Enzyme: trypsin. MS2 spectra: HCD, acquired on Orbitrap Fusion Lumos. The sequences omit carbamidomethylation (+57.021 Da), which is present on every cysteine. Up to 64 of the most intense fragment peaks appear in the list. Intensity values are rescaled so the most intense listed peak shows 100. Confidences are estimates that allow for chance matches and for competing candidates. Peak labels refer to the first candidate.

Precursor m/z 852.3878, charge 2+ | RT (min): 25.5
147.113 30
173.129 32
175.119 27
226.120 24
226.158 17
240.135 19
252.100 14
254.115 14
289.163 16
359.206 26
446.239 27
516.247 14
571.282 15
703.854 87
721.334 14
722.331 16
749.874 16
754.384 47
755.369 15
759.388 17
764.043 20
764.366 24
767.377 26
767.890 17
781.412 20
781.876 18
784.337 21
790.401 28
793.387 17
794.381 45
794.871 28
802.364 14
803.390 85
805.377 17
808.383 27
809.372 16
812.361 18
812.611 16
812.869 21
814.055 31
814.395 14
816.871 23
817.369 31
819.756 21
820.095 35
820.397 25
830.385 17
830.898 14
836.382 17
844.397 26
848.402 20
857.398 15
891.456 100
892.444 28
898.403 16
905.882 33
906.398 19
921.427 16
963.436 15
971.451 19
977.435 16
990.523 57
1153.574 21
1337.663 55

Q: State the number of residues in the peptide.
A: Number of residues: 16.

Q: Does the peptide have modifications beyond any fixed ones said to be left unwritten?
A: Yes, the peptide is modified: phosphorylation on S3.

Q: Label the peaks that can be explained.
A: y1 (175.119) | y3 (359.206) | y4 (446.239) | y14-H3PO4++ (703.854) | y15-H3PO4++ (767.890) | y8 (790.401) | precursor-H3PO4++ (803.390) | y15++ (816.871) | y15++ M+1 (817.369) | y9 (891.456) | y10 (990.523) | y11 (1153.574) | y13 (1337.663)

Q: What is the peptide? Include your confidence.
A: AQS[+79.9663]PSYVTSTGVSPSR
Est. probability: 98%

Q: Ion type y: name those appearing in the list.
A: y1, y3, y4, y8, y9, y10, y11, y13 and y15.

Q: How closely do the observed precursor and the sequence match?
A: The theoretical m/z is 852.3854, which gives an error of +2.8 ppm.